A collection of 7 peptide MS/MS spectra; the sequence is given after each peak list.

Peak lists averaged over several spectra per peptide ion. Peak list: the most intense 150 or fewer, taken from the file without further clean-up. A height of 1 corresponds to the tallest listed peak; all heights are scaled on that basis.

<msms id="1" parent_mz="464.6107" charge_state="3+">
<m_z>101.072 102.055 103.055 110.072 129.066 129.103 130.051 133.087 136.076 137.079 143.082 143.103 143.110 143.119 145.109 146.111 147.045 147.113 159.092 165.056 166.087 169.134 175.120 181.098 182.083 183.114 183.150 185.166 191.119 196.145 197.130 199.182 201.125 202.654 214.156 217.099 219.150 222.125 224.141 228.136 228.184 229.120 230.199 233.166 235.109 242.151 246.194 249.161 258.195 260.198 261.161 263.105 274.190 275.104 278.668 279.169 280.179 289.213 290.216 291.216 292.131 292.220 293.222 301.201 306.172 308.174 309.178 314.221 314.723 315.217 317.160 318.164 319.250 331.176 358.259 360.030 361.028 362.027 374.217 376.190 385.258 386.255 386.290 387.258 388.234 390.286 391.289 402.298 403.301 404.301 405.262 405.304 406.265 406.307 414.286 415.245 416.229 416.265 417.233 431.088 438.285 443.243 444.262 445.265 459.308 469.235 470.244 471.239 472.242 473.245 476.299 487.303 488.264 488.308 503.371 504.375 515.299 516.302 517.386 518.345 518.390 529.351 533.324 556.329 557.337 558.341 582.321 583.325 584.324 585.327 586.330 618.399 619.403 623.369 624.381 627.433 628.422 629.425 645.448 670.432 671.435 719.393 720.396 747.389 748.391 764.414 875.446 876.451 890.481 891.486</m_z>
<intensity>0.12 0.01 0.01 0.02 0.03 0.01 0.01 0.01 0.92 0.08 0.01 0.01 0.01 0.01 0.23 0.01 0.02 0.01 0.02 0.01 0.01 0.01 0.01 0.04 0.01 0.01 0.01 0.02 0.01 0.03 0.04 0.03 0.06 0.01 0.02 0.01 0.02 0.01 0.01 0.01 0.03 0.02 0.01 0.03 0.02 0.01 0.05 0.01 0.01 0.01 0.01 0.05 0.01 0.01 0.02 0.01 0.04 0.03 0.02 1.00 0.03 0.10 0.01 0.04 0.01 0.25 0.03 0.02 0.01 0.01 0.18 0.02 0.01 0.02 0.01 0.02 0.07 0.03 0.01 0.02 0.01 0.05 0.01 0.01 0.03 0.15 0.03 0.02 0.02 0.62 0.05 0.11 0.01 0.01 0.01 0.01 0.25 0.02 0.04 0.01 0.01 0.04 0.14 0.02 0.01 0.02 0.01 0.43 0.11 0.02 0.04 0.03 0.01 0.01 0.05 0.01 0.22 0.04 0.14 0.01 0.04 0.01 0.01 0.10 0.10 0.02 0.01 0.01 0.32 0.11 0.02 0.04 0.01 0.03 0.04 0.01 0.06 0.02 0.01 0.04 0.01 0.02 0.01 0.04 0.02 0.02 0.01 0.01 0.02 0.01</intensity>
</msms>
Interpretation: [iTRAQ4plex]-YYIYQILK[iTRAQ4plex]
Confidence in the match: 99%
Theoretical neutral mass: 1390.8104 Da
Peaks accounted for: 101.072 immonium Q, 136.076 immonium Y, 137.079 immonium Y 13C, 145.109 intact tag, 146.111 intact tag 13C, 202.654 y2(2+), 214.156 int. QI-CO, 242.151 int. QI, 274.190 y1-NH3, 280.179 a1, 291.216 y1, 292.131 int. YQ, 292.220 y1 13C, 293.222 y1 13C2, 308.174 b1, 309.178 b1 13C, 386.290 y2-H2O, 404.301 y2, 405.304 y2 13C, 406.307 y2 13C2, 443.243 a2, 471.239 b2, 472.242 b2 13C, 473.245 b2 13C2, 517.386 y3, 518.390 y3 13C, 556.329 a3, 584.324 b3, 585.327 b3 13C, 586.330 b3 13C2, 627.433 y4-H2O, 628.422 y4-NH3, 629.425 y4-NH3 13C, 645.448 y4, 719.393 a4, 720.396 a4 13C, 747.389 b4, 748.391 b4 13C, 875.446 b5, 876.451 b5 13C

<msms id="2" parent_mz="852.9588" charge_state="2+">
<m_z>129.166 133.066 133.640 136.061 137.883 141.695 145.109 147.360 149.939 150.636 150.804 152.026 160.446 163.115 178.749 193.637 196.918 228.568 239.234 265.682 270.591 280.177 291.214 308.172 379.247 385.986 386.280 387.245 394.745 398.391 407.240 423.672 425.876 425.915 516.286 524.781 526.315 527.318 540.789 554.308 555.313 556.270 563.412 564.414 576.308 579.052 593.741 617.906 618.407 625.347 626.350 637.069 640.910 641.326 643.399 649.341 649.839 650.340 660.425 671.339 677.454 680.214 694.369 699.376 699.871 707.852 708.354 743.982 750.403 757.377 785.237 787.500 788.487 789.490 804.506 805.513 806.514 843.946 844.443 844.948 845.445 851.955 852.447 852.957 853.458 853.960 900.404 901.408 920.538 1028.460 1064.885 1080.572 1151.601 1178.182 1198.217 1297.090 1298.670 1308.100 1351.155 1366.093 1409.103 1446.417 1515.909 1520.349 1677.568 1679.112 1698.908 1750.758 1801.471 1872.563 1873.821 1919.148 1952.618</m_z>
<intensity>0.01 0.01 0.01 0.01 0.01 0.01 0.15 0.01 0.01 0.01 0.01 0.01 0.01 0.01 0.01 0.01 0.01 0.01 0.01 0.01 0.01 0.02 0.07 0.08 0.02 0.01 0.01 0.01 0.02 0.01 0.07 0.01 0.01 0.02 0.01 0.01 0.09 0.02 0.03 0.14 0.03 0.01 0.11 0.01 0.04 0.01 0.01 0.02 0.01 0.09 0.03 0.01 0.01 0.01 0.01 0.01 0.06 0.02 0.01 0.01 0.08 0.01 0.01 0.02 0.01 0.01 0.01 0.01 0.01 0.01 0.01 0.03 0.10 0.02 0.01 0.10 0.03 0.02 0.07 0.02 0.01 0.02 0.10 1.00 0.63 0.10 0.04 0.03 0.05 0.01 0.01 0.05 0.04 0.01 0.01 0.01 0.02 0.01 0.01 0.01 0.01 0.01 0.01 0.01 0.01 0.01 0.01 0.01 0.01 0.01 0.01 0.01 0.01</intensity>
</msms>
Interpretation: [iTRAQ4plex]-YVFAC[Carbamidomethyl]DQNK[iTRAQ4plex]K[iTRAQ4plex]
Confidence in the match: 99%
Theoretical neutral mass: 1703.9030 Da
Peaks accounted for: 145.109 intact tag, 280.177 a1, 291.214 y1, 308.172 b1, 379.247 a2, 387.245 int. NK[iTRAQ4plex], 407.240 b2, 526.315 a3, 527.318 a3 13C, 540.789 y6(2+), 554.308 b3, 555.313 b3 13C, 563.412 y2, 564.414 y2 13C, 576.308 y7(2+), 625.347 b4, 626.350 b4 13C, 641.326 y8-NH3(2+), 649.839 y8(2+), 650.340 y8(2+) 13C, 660.425 y3-NH3, 677.454 y3, 699.376 y9(2+), 699.871 y9(2+) 13C, 707.852 b9(2+), 708.354 b9(2+) 13C, 787.500 y4-H2O, 788.487 y4-NH3, 789.490 y4-NH3 13C, 805.513 y4, 806.514 y4 13C, 843.946 prec-H2O(2+), 844.443 prec-NH3(2+), 844.948 prec-NH3(2+) 13C, 845.445 prec-NH3(2+) 13C2, 852.957 prec(2+), 853.458 prec(2+) 13C, 853.960 prec(2+) 13C2, 900.404 b6, 901.408 b6 13C, 920.538 y5, 1028.460 b7, 1080.572 y6, 1151.601 y7, 1298.670 y8

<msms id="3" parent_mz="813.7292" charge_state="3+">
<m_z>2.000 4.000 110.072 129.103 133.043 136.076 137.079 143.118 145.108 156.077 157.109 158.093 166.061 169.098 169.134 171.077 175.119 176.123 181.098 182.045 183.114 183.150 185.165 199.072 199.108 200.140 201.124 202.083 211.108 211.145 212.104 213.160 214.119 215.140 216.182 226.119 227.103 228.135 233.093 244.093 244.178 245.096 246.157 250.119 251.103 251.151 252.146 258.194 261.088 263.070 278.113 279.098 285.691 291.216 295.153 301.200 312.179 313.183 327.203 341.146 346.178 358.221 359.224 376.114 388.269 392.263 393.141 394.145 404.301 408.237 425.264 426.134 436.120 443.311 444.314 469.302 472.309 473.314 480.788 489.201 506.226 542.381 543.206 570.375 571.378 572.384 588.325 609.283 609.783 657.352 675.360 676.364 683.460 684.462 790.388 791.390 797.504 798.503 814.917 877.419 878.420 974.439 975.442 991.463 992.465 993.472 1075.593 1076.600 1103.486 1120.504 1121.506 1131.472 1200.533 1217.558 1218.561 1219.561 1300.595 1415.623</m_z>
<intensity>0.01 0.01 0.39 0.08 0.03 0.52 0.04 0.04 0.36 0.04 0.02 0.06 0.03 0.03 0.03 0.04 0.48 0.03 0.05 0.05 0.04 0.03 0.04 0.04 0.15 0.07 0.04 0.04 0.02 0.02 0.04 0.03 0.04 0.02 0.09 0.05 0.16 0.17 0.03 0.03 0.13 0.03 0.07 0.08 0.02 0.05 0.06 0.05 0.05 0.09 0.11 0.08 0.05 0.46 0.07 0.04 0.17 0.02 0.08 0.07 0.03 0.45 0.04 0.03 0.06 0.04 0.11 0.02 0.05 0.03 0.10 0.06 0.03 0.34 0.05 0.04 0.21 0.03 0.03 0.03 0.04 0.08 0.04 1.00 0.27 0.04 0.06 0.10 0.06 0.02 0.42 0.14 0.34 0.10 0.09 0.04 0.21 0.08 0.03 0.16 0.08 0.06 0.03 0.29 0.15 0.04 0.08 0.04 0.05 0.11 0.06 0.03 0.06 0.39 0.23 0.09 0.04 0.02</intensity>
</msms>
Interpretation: [iTRAQ4plex]-VNIVINYDM[Oxidation]PENSDSYLHR
Confidence in the match: 99%
Theoretical neutral mass: 2438.1658 Da
Peaks accounted for: 110.072 immonium H, 136.076 immonium Y, 137.079 immonium Y 13C, 145.108 intact tag, 157.109 y1-H2O, 158.093 y1-NH3, 175.119 y1, 176.123 y1 13C, 185.165 int. IV-CO, 199.108 int. PE-CO, 200.140 int. NI-CO, 202.083 int. NS, 213.160 int. IV, 216.182 a1, 227.103 int. PE, 228.135 int. NI, 233.093 int. SY-H2O, 244.093 int. EN, 244.178 b1, 245.096 int. M[Oxidation]P, 250.119 int. NY-CO, 251.103 int. SY, 251.151 int. LH, 263.070 int. DM[Oxidation], 278.113 int. NY, 279.098 int. YD, 295.153 y2-NH3, 312.179 y2, 313.183 y2 13C, 327.203 int. NIV, 341.146 int. PEN, 358.221 b2, 359.224 b2 13C, 393.141 int. NYD, 394.145 int. NYD 13C, 408.237 y3-NH3, 425.264 y3, 426.134 int. YDM[Oxidation], 443.311 a3, 444.314 a3 13C, 506.226 int. INYD, 542.381 a4, 543.206 int. PENSD, 570.375 b4, 571.378 b4 13C, 572.384 b4 13C2, 588.325 y4, 609.283 y10(2+), 609.783 y10(2+) 13C, 657.352 y5-H2O, 675.360 y5, 676.364 y5 13C, 683.460 b5, 684.462 b5 13C, 790.388 y6, 791.390 y6 13C, 797.504 b6, 798.503 b6 13C, 877.419 y7, 878.420 y7 13C, 974.439 y8-NH3, 975.442 y8-NH3 13C, 991.463 y8, 992.465 y8 13C, 993.472 y8 13C2, 1075.593 b8, 1076.600 b8 13C, 1103.486 y9-NH3, 1120.504 y9, 1121.506 y9 13C, 1200.533 y10-NH3, 1217.558 y10, 1218.561 y10 13C, 1219.561 y10 13C2, 1300.595 y11-CH4SO, 1415.623 y12-CH4SO

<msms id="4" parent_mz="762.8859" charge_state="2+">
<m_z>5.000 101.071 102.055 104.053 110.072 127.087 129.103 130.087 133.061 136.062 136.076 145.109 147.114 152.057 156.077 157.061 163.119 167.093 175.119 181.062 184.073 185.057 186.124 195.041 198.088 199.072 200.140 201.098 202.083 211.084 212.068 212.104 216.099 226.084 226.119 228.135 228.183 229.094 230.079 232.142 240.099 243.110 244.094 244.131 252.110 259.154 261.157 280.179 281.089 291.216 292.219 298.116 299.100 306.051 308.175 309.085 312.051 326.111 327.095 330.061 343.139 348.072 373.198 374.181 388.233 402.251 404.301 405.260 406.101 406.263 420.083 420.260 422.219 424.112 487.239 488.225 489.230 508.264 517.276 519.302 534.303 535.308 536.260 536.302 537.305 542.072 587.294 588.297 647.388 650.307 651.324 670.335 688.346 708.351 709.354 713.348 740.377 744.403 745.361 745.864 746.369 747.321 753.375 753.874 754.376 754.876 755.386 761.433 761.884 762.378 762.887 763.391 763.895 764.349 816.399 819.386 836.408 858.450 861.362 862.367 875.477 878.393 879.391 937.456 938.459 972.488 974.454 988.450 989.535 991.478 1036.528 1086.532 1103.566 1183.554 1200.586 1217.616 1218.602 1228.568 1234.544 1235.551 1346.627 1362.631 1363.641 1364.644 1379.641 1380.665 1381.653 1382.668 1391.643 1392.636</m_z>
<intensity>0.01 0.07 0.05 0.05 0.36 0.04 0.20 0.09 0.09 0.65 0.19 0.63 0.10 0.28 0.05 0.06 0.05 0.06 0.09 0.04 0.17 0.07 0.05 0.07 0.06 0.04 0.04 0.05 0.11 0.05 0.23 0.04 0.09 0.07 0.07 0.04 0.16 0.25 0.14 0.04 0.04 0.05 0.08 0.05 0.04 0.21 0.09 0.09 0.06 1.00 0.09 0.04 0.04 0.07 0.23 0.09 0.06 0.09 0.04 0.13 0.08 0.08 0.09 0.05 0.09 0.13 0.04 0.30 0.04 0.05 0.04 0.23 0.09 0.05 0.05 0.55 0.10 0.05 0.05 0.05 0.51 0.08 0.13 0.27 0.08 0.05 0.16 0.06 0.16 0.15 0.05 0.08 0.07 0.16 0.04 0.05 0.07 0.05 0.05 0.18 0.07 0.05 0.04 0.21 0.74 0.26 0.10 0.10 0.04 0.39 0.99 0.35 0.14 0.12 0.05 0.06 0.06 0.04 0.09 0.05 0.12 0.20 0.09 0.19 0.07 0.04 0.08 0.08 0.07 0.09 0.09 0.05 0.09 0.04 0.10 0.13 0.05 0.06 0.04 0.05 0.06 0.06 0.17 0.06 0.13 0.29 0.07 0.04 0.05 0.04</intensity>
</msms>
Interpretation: [iTRAQ4plex]-YNNNNNINEK[iTRAQ4plex]
Confidence in the match: 99%
Theoretical neutral mass: 1523.7572 Da
Peaks accounted for: 102.055 immonium E, 136.076 immonium Y, 145.109 intact tag, 280.179 a1, 291.216 y1, 292.219 y1 13C, 308.175 b1, 343.139 int. NNN, 402.251 y2-H2O, 420.260 y2, 422.219 b2, 508.264 a3, 517.276 y3-NH3, 534.303 y3, 535.308 y3 13C, 536.260 b3, 647.388 y4, 650.307 b4, 744.403 y5-NH3, 747.321 b5-NH3, 754.376 prec-NH3(2+), 754.876 prec-NH3(2+) 13C, 755.386 prec-NH3(2+) 13C2, 762.887 prec(2+), 763.391 prec(2+) 13C, 763.895 prec(2+) 13C2, 858.450 y6-NH3, 861.362 b6-NH3, 862.367 b6-NH3 13C, 875.477 y6, 878.393 b6, 879.391 b6 13C, 972.488 y7-NH3, 974.454 b7-NH3, 991.478 b7, 1086.532 y8-NH3, 1103.566 y8, 1200.586 y9-NH3, 1217.616 y9, 1218.602 y9 13C

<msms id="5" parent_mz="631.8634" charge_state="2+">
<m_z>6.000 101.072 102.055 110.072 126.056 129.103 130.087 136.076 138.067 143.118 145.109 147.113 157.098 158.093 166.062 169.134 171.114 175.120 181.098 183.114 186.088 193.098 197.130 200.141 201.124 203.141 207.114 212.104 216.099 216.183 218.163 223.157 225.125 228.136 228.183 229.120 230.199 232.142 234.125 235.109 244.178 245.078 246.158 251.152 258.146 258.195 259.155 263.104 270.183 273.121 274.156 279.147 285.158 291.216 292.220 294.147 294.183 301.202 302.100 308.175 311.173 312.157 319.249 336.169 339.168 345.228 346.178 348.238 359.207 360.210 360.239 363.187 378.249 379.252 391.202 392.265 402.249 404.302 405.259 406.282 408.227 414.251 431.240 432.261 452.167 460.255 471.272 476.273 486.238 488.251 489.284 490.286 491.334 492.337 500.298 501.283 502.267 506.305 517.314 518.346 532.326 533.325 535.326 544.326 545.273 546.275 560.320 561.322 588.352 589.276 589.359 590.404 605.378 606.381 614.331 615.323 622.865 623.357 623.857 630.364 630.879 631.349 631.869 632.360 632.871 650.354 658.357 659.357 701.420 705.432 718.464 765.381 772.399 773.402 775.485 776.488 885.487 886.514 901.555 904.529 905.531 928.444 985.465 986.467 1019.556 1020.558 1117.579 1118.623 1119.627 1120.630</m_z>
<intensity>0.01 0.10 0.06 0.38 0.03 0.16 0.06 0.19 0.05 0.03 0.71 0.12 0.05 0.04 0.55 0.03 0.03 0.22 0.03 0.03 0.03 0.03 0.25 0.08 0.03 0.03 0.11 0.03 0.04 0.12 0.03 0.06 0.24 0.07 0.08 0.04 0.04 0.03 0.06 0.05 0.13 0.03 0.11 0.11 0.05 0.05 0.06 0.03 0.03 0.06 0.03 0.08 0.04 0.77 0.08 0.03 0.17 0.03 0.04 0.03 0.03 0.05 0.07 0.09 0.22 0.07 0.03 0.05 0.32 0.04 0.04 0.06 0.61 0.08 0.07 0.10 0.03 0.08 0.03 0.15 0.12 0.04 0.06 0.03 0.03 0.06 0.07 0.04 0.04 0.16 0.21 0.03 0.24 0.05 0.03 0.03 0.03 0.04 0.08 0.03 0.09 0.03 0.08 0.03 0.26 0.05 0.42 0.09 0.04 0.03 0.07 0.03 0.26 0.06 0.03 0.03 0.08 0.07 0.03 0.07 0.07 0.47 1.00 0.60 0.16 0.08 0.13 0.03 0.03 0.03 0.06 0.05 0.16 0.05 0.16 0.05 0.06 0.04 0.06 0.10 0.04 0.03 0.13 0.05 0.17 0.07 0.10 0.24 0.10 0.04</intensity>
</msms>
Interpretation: [iTRAQ4plex]-VDEGINISK[iTRAQ4plex]
Confidence in the match: 99%
Theoretical neutral mass: 1261.7122 Da
Peaks accounted for: 102.055 immonium E, 145.109 intact tag, 216.183 a1, 244.178 b1, 285.158 int. GIN, 291.216 y1, 292.220 y1 13C, 302.100 int. DEG, 359.207 b2, 360.210 b2 13C, 360.239 y2-H2O, 378.249 y2, 379.252 y2 13C, 460.255 a3, 488.251 b3, 491.334 y3, 492.337 y3 13C, 545.273 b4, 546.275 b4 13C, 588.352 y4-NH3, 605.378 y4, 606.381 y4 13C, 622.865 prec-H2O(2+), 623.357 prec-NH3(2+), 623.857 prec-NH3(2+) 13C, 630.364 a5, 631.869 prec(2+), 632.360 prec(2+) 13C, 632.871 prec(2+) 13C2, 658.357 b5, 659.357 b5 13C, 718.464 y5, 772.399 b6, 773.402 b6 13C, 775.485 y6, 776.488 y6 13C, 885.487 b7, 886.514 y7-H2O, 904.529 y7, 905.531 y7 13C, 1019.556 y8, 1020.558 y8 13C

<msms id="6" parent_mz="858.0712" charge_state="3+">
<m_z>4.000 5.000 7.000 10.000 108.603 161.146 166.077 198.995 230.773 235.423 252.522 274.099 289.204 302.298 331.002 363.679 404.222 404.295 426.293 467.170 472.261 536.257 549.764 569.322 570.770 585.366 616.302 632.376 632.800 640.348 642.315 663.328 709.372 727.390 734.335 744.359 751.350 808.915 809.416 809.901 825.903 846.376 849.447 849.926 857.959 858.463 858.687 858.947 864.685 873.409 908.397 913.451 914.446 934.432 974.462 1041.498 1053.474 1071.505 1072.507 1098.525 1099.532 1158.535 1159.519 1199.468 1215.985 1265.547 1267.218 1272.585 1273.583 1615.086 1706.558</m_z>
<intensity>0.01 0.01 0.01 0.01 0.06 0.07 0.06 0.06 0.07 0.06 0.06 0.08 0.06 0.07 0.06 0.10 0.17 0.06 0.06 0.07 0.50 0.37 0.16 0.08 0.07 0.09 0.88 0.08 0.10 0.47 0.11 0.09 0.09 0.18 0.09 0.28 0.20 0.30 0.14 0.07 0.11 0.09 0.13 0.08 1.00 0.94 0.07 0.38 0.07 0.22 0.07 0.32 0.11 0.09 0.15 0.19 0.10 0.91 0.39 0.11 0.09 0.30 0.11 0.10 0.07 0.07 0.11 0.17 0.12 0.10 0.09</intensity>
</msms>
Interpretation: [iTRAQ4plex]-VNNPASGEQGTTNSPTEQPDQTR
Confidence in the match: 99%
Theoretical neutral mass: 2571.1919 Da
Peaks accounted for: 274.099 int. SGE, 363.679 y6-H2O(2+), 404.222 y3, 472.261 b3, 536.257 y9(2+), 569.322 b4, 570.770 y10-H2O(2+), 616.302 y5, 640.348 b5, 709.372 b6-H2O, 727.390 b6, 744.359 y6, 873.409 y7, 913.451 b8, 914.446 b8 13C, 974.462 y8, 1041.498 b9, 1053.474 y9-H2O, 1071.505 y9, 1072.507 y9 13C, 1098.525 b10, 1099.532 b10 13C, 1158.535 y10, 1159.519 y10 13C, 1272.585 y11, 1273.583 y11 13C

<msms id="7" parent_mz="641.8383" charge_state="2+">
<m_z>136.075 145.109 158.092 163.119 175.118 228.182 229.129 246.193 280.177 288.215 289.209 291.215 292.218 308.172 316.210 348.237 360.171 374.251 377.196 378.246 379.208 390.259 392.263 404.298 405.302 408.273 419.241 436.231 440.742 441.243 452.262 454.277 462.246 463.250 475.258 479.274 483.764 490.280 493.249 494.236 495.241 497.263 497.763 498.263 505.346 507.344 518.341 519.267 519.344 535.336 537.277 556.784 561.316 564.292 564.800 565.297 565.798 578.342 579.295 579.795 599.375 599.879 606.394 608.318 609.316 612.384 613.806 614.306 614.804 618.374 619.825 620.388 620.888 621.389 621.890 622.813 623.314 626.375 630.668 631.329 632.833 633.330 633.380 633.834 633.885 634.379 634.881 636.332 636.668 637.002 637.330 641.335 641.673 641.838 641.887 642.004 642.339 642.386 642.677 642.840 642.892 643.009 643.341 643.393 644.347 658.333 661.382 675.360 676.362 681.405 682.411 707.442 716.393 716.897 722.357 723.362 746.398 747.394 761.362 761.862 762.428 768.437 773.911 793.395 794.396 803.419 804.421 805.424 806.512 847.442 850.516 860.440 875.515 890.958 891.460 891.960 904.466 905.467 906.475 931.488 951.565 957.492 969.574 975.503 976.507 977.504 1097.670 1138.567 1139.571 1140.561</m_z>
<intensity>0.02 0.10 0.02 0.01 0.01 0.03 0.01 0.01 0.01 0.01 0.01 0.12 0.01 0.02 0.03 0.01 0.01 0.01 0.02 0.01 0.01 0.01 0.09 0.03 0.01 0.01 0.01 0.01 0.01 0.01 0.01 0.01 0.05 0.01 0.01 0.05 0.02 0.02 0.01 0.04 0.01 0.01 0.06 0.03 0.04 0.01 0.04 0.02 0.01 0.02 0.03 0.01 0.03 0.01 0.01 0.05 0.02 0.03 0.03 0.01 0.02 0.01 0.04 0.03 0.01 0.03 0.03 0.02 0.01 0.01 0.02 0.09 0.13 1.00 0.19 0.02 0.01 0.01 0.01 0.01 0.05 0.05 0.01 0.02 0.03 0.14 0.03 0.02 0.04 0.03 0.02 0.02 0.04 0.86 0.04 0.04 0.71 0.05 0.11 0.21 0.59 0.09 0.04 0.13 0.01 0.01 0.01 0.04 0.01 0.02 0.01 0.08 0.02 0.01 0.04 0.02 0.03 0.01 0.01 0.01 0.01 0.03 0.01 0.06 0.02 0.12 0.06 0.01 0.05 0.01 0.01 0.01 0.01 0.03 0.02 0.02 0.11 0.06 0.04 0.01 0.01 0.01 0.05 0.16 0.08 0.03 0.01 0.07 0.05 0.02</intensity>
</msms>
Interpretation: [iTRAQ4plex]-YATGANAIMAR
Confidence in the match: 99%
Theoretical neutral mass: 1281.6621 Da
Peaks accounted for: 136.075 immonium Y, 145.109 intact tag, 158.092 y1-NH3, 175.118 y1, 229.129 y2-NH3, 280.177 a1, 308.172 b1, 360.171 y3-NH3, 377.196 y3, 379.208 b2, 452.262 a3, 462.246 b3-H2O, 463.250 b3-H2O 13C, 490.280 y4, 519.267 b4-H2O, 537.277 b4, 561.316 y5, 608.318 b5, 609.316 b5 13C, 632.833 prec-H2O(2+), 633.330 prec-H2O(2+) 13C, 633.834 prec-H2O(2+) 13C2, 641.838 prec(2+), 642.339 prec(2+) 13C, 642.840 prec(2+) 13C2, 643.341 prec(2+) 13C3, 658.333 y6-NH3, 675.360 y6, 676.362 y6 13C, 722.357 b6, 723.362 b6 13C, 746.398 y7, 747.394 y7 13C, 793.395 b7, 794.396 b7 13C, 803.419 y8, 804.421 y8 13C, 805.424 y8 13C2, 904.466 y9, 905.467 y9 13C, 906.475 y9 13C2, 957.492 y10-H2O, 975.503 y10, 976.507 y10 13C, 977.504 y10 13C2

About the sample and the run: Biological source: Plasmodium falciparum. The method of fragmentation was HCD.